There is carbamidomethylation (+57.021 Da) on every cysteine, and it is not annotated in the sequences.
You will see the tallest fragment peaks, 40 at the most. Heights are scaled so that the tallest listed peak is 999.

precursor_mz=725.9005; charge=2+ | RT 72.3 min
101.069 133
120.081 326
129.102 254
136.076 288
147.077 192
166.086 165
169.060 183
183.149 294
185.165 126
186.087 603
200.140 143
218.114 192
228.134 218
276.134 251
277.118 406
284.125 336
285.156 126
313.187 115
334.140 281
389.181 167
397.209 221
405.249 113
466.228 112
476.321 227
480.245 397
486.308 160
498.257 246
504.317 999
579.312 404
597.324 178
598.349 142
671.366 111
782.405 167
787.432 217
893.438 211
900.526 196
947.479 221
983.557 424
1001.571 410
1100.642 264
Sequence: KYLVPADLTVGQF [very strong, 99%]
Modified residues: none; Theoretical neutral mass: 1449.7868 Da; Precursor error: -0.2 ppm; Bond coverage: 7 of 12; Precursor neutral mass: 1449.786 Da; Residues whose order the peaks leave open: K1-L3, P5-D7, G11-Q12
Annotation: {"b4+": 504.317, "int GQ": 186.087, "b9-H2O+": 983.557, "b9+": 1001.571, "y2-NH3+": 277.118, "int PAD": 284.125, "immonium F": 120.081, "immonium Y": 136.076, "y3-NH3+": 334.140, "b10+": 1100.642, "y2-H2O+": 276.134, "int PADLT": 498.257, "a4+": 476.321, "int PADL": 397.209, "y9+": 947.479, "b7+": 787.432, "b8+": 900.526, "int PADLTV": 597.324, "y1+": 166.086, "b4-H2O+": 486.308, "immonium Q": 101.069, "int VGQ": 285.156, "b3+": 405.249}

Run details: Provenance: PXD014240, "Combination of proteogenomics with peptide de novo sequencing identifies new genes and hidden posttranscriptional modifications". The sample analysed here came from Sordaria macrospora. Sample details: strain: R19027 (wild type); genotype: wild type; genome: PRJNA391581; material: mycelium; time: 7 days; medium: BMM liquid medium; method: trypsin digestion, pH 8. Digest: trypsin.